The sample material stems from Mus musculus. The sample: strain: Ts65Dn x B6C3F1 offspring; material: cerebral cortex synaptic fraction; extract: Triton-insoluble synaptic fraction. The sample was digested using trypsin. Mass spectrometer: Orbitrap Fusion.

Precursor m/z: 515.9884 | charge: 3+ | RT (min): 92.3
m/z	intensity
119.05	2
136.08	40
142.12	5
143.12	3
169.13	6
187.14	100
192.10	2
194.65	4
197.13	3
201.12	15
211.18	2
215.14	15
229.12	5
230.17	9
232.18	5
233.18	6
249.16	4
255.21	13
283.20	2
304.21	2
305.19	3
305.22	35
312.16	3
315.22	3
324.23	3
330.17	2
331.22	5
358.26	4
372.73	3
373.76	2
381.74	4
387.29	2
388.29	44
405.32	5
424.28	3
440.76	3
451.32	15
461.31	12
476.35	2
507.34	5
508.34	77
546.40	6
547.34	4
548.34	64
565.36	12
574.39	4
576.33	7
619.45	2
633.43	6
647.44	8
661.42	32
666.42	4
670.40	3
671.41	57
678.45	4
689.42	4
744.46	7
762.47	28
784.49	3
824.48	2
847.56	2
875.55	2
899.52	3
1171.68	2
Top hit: TLK[+304.2071]DLYGK[+304.2071]
Est. probability: 99%
Cleavages seen: 6 of 7 | Source protein: Synaptojanin-1 (Synj1, Q8CHC4) | Protein's organism: Mus musculus | Precursor neutral mass: 1544.943 Da | Residues the ladder does not order: T1-L2
Assigned peaks: a2 = 187.14, y2 = 508.34, int. K[+304.2071]D = 548.34, y3 = 671.41, immonium Y = 136.08, whole tag = 305.22, int. LK[+304.2071]D = 661.42, b4 = 762.47, int. DL-CO = 201.12, b2 = 215.14, y1 = 451.32, b3 = 647.44, b4-H2O = 744.46, int. LK[+304.2071] = 546.40, int. DL = 229.12, b4(2+) = 381.74, y6(2+) = 666.42, y4 = 784.49, b3-H2O(2+) = 315.22, b2-H2O = 197.13, b3(2+) = 324.23, b4-H2O(2+) = 372.73, y5 = 899.52, b5 = 875.55, a3 = 619.45, a5 = 847.56, int. K[+304.2071]DLY = 824.48